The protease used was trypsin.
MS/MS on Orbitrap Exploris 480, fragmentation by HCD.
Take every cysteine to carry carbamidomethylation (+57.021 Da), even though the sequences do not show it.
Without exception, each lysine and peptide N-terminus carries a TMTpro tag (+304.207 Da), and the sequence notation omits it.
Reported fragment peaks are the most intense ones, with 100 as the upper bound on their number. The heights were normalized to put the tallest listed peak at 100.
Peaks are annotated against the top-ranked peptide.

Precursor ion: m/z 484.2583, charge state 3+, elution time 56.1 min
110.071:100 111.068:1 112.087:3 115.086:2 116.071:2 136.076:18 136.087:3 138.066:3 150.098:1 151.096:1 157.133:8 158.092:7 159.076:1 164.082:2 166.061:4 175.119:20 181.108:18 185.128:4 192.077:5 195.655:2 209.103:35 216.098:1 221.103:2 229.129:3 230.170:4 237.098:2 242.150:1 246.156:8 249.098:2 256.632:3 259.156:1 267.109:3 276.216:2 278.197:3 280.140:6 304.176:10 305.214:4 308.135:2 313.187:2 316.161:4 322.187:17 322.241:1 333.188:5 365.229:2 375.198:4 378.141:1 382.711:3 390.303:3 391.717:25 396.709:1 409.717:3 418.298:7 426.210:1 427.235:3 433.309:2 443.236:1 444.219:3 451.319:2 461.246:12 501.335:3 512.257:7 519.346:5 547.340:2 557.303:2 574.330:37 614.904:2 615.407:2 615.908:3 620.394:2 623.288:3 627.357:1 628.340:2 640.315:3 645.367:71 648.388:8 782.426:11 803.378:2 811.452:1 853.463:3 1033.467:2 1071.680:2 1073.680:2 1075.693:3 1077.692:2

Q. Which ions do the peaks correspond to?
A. 175.119 y1, 246.156 y2, 375.198 y3, 512.257 y4, 256.632 y4++, 640.315 y5, 803.378 y6, 1033.467 y8, 418.298 b1, 519.346 b2, 648.388 b3, 811.452 b4, 158.092 y1-NH3, 229.129 y2-NH3, 623.288 y5-NH3, 501.335 b2-H2O, 390.303 a1, 620.394 a3, 110.071 imm H, 112.087 imm R-NH3, 136.076 imm Y, 305.214 cleaved tag

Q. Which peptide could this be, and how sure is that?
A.
1. ITEYQHEAR (99%)